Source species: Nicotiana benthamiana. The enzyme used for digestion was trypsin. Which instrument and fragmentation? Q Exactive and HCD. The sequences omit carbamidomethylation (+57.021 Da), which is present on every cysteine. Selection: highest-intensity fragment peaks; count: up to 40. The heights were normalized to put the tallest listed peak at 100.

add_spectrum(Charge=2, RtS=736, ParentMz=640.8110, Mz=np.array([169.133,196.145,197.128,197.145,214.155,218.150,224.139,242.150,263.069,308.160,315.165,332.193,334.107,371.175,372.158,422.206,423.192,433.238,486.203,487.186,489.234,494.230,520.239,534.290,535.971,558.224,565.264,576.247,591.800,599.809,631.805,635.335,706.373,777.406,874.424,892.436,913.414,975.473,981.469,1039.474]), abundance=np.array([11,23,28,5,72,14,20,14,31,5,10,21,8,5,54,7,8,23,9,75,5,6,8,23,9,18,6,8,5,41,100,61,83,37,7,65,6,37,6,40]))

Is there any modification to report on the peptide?
Yes, as follows: oxidation on M3.

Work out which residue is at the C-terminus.
That is lysine (K).

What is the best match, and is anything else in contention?
- QIM[Oxidation]DAATTTNAK - 99%

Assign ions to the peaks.
- a2, 214.155
- y2, 218.150
- b2-H2O, 224.139
- b2, 242.150
- internal M[Oxidation]D, 263.069
- y3-NH3, 315.165
- y3, 332.193
- internal M[Oxidation]DA, 334.107
- b3-H2O, 371.175
- b3-NH3, 372.158
- y4, 433.238
- b4-H2O, 486.203
- b4-NH3, 487.186
- y10^2, 520.239
- y5, 534.290
- b5-NH3, 558.224
- parent-H2O^2, 631.805
- y6, 635.335
- y7, 706.373
- y8, 777.406
- y9-H2O, 874.424
- y9, 892.436
- y10-CH4SO, 975.473
- y10, 1039.474

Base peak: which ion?
The peak at m/z 631.805 is parent-H2O^2: the whole peptide after loss of water.

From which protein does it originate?
Small ribosomal subunit protein uS10c (LOC104217337, A0A1U7VCQ9, Nicotiana sylvestris), residues 112 to 123 (not unique: other genes encoding it, 2).

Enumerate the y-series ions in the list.
y2, y3, y4, y5, y6, y7, y8, y9 and y10.

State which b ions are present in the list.
b2.